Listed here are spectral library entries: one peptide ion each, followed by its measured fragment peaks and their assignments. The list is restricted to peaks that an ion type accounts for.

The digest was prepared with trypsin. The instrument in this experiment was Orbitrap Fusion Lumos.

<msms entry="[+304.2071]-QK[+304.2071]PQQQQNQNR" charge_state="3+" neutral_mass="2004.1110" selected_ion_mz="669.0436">
<masses>305.214 354.175 405.281 433.290 531.262 545.847 609.873 659.319 663.369 737.937 786.935 787.378 1043.492 1123.526 1140.552</masses>
<heights>0.102 0.079 0.069 0.293 0.132 0.169 0.127 0.126 0.333 0.118 0.280 0.150 0.076 0.089 1.000</heights>
<ion>"intact tag" "int(PQQ)" "a_1" "b_2²⁺" "y_4" "b_4²⁺" "b_5²⁺" "y_5" "precursor-NH3³⁺" "b_7²⁺" "y_10²⁺" "y_6" "y_8" "y_9-NH3" "y_9"</ion>
</msms>
ID confidence: 0.99

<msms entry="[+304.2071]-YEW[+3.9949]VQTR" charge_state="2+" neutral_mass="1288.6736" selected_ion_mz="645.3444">
<masses>259.140 276.168 305.214 387.197 404.226 440.282 468.278 503.295 569.327 597.320 676.339 693.367 787.394 822.408 858.467 886.462 1014.525</masses>
<heights>0.124 0.144 0.611 0.139 0.102 0.572 1.000 0.124 0.092 0.432 0.802 0.776 0.719 0.186 0.158 0.392 0.126</heights>
<ion>"y_2-NH3" "y_2" "intact tag" "y_3-NH3" "y_3" "a_1" "b_1" "y_4" "a_2" "b_2" "y_5-NH3" "y_5" "b_3" "y_6" "a_4" "b_4" "b_5"</ion>
</msms>
ID confidence: 0.90